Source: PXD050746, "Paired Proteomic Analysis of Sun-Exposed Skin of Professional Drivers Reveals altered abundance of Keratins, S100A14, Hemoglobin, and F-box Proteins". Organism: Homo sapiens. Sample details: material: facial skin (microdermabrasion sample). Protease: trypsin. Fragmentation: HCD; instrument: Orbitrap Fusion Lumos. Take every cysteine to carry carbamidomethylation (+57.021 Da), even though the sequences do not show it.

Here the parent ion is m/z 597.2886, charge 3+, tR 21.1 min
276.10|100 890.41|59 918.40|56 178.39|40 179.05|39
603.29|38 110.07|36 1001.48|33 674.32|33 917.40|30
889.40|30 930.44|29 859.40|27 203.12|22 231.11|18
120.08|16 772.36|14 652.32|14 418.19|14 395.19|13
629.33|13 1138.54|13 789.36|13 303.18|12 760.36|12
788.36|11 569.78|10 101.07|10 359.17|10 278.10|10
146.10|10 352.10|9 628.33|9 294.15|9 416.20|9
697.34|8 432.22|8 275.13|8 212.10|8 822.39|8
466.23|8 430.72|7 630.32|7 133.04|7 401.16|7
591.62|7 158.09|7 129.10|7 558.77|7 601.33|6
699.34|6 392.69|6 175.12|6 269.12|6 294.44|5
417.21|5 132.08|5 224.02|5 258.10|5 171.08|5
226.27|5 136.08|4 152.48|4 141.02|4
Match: [Delta:H(2)C(2)]-FGQGVHHAAGQAGNEAGR (confidence 85%)
Calculated mass: 1788.8404 Da | Precursor error: +2.0 ppm | Bond coverage: 12 of 17 | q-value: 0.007 | Source protein: Suprabasin (SBSN, Q6UWP8) | Residues whose order the peaks leave open: F1-G2, V5-H6, G10-Q11, G13-N14, A16-G17
What each peak is: 101.07 = immonium Q | 110.07 = immonium H | 120.08 = immonium F | 146.10 = a1 | 158.09 = y1-NH3 | 175.12 = y1 | 203.12 = a2 | 231.11 = b2 | 275.13 = internal HH | 294.15 = internal GVH | 303.18 = y3 | 359.17 = b3 | 392.69 = y8-H2O++ | 395.19 = b7++ | 416.20 = b4 | 430.72 = b8++ | 432.22 = y4 | 466.23 = b9++ | 558.77 = b11++ | 569.78 = y12++ | 591.62 = p-NH3+++ | 603.29 = y6 | 652.32 = b6 | 674.32 = y7 | 772.36 = b7-NH3 | 859.40 = y9 | 930.44 = y10 | 1001.48 = y11 | 1138.54 = y12